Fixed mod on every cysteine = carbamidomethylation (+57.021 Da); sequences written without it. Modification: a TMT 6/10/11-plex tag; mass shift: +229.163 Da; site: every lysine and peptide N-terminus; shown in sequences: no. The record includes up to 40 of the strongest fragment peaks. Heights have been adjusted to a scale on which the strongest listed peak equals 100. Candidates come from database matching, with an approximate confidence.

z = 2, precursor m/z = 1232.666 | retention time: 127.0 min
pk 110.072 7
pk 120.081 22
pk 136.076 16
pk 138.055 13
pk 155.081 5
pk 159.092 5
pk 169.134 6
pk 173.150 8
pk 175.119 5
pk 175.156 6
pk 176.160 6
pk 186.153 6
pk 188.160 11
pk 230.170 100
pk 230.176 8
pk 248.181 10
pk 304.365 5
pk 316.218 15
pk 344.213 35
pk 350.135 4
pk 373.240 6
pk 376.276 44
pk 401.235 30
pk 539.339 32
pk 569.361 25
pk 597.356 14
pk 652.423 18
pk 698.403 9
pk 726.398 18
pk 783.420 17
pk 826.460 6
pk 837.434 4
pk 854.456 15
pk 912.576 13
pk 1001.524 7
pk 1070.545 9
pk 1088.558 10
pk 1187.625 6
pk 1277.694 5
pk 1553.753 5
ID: NGPVEGAFSVYSDFLLYK, very high, 99%
Explained intensity: 83%; Bonds covered: 13 of 17; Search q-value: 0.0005; From protein: Cathepsin B (CTSB, P07858); Location: 246-263; Precursor neutral mass: 2463.317 Da; Order not fixed by the main ion series: P3-V4, Y11-D13, F14-L15
Fragment matches:
pk 110.072 7 "none"
pk 120.081 22 "imm. F"
pk 136.076 16 "imm. Y"
pk 138.055 13 "none"
pk 155.081 5 "int. GP"
pk 159.092 5 "none"
pk 169.134 6 "none"
pk 173.150 8 "none"
pk 175.119 5 "none"
pk 175.156 6 "none"
pk 176.160 6 "none"
pk 186.153 6 "none"
pk 188.160 11 "none"
pk 230.170 100 "cleaved tag"
pk 230.176 8 "none"
pk 248.181 10 "none"
pk 304.365 5 "none"
pk 316.218 15 "a1"
pk 344.213 35 "b1"
pk 350.135 4 "int. SDF"
pk 373.240 6 "a2"
pk 376.276 44 "y1"
pk 401.235 30 "b2"
pk 539.339 32 "y2"
pk 569.361 25 "a4"
pk 597.356 14 "b4"
pk 652.423 18 "y3"
pk 698.403 9 "a5"
pk 726.398 18 "b5"
pk 783.420 17 "b6"
pk 826.460 6 "a7"
pk 837.434 4 "b7-NH3"
pk 854.456 15 "b7"
pk 912.576 13 "y5"
pk 1001.524 7 "b8"
pk 1070.545 9 "b9-H2O"
pk 1088.558 10 "b9"
pk 1187.625 6 "b10"
pk 1277.694 5 "y8"
pk 1553.753 5 "none"

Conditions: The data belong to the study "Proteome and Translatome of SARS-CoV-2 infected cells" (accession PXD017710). The sample comes from Homo sapiens. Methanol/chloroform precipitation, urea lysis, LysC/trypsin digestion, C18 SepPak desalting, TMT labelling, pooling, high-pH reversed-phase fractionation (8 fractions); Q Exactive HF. Experimental condition: run type: fraction series; material: cells; fraction: 6. Proteins were digested with trypsin. The measurements used Q Exactive HF as the mass spectrometer and HCD for fragmentation.